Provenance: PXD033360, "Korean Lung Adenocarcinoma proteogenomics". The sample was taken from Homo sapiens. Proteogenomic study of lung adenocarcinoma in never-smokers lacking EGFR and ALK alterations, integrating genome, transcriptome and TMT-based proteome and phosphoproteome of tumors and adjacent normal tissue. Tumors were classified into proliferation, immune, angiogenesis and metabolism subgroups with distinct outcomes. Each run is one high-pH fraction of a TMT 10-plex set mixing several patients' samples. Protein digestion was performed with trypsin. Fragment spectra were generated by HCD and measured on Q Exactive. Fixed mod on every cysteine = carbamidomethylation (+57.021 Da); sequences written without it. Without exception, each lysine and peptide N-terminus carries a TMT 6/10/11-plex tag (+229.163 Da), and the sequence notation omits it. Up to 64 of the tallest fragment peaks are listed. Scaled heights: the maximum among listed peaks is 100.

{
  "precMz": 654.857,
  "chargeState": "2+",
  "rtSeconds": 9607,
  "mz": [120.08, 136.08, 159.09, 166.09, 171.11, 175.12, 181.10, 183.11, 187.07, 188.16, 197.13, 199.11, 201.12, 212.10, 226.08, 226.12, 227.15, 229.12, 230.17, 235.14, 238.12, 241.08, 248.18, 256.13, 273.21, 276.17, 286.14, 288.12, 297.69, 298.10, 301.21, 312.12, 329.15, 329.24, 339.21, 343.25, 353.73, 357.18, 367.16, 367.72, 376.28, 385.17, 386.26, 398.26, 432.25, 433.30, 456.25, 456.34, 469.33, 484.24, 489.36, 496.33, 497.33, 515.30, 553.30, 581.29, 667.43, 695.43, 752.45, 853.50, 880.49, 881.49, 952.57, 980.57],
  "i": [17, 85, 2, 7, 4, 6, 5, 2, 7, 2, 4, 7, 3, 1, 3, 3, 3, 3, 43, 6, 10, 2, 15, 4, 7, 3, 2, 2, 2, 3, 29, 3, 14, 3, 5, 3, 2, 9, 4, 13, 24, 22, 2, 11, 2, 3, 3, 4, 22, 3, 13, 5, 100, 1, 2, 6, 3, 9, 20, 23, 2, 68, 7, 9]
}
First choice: APVPTGEVYF
ID confidence: 0.99
Modifications: only the fixed ones | Intensity explained: 78% | Backbone bonds with an ion: 8 of 9 | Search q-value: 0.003 | Protein: Calnexin (CANX, P27824) | Residues: 62-71 | Observed mass: 1307.699 Da | Stretches of unproven order: P4-T5
Annotation: 120.08 (imm. F), 136.08 (imm. Y), 166.09 (y1), 171.11 (internal-PT-CO), 181.10 (internal-PT-H2O), 187.07 (internal-GE), 197.13 (internal-PV), 199.11 (internal-PT), 201.12 (internal-EV-CO), 229.12 (internal-EV), 230.17 (tag ion), 238.12 (internal-PTG-H2O), 256.13 (internal-PTG), 273.21 (a1), 286.14 (internal-GEV), 288.12 (internal-TGE), 301.21 (b1), 329.15 (y2), 385.17 (internal-PTGE), 398.26 (b2), 469.33 (a3), 484.24 (internal-PTGEV), 497.33 (b3), 581.29 (internal-PVPTGE), 667.43 (a5), 695.43 (b5), 752.45 (b6), 853.50 (a7), 881.49 (b7), 952.57 (a8), 980.57 (b8)